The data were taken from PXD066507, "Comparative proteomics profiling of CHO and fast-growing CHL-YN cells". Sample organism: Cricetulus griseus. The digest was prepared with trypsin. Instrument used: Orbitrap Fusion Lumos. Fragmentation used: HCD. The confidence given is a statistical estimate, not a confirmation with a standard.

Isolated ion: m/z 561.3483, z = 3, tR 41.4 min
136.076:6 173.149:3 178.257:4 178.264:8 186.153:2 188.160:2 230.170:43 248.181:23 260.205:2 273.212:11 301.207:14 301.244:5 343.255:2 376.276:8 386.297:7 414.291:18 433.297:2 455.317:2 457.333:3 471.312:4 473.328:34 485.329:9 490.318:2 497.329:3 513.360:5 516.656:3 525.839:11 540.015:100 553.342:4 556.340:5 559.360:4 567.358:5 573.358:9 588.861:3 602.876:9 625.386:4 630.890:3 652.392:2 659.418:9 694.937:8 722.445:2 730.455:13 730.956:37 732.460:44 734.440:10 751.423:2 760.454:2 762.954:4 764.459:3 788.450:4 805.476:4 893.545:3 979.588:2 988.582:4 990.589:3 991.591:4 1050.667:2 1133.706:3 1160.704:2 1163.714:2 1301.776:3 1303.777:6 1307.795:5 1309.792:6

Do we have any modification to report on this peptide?
Yes, the peptide has a TMT 6/10/11-plex tag on the N-terminus, oxidation on M4, a TMT 6/10/11-plex tag on K7 and a TMT 6/10/11-plex tag on K9.

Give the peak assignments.
376.276 -> y1 +K(+229.16), 473.328 -> y2 +P, 497.329 -> y4++ +YK(+229.16), 1050.667 -> y5 +G, 525.839 -> y5++, 301.207 -> b1 +(+229.16)-A, 414.291 -> b2 +L, 485.329 -> b3 +A, 455.317 -> y2-H2O, 1133.706 -> y6-CH4SO, 625.386 -> b5-CH4SO, 788.450 -> b6-CH4SO, 273.212 -> a1, 386.297 -> a2, 457.333 -> a3, 540.015 -> precursor-CH4SO+++, 136.076 -> immonium Y, 230.170 -> whole tag

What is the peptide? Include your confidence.
1. (+229.16)-ALAM(+15.99)GYK(+229.16)PK(+229.16) - 0.99

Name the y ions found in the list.
y1, y2, y4 and y5.

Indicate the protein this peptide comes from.
Trifunctional enzyme subunit beta, mitochondrial (Hadhb, A0A8C2MCX5), residues 327 to 335; number of other genes with the same peptide: 1.

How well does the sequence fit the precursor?
m/z calculated: 561.3475. Resulting error: +1.5 ppm.

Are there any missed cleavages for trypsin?
The peptide contains none.